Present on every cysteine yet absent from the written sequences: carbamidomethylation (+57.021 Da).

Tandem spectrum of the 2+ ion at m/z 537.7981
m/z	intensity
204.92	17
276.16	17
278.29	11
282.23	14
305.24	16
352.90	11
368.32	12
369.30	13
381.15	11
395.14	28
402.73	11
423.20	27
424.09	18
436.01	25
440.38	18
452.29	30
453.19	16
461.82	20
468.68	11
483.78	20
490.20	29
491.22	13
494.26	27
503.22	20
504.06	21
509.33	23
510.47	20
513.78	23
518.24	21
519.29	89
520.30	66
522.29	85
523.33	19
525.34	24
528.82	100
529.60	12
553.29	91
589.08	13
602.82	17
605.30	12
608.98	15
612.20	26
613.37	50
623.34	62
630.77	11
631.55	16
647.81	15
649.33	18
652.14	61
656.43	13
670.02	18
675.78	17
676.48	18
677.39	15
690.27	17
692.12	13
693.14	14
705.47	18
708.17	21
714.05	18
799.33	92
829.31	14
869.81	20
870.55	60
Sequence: GFAFVTFTGK
ID confidence: 0.99
Molecular formula: C53H75N11O13; Bonds covered: 7 of 9; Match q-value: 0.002; Observed mass: 1073.582 Da; Stretches of unproven order: T8-K10
Ion assignments: y3 at 305.24 | y4 at 452.29 | y5 at 553.29 | y7 at 799.33 | y8 at 870.55 | y9²⁺ at 509.33 | b3 at 276.16 | b4 at 423.20 | b5 at 522.29 | b6 at 623.34 | b6-H2O at 605.30 | precursor-H2O²⁺ at 528.82 | b5 13C at 523.33

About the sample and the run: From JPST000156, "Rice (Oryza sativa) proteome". Sample organism: Oryza sativa. Sample details: material: undifferentiated cultured cells; extract: tryptic digest; fraction: SCX fraction 5. The enzyme used for digestion was trypsin. Recorded on LTQ Orbitrap. Fragments were measured at unit resolution, so match them within 0.5 m/z.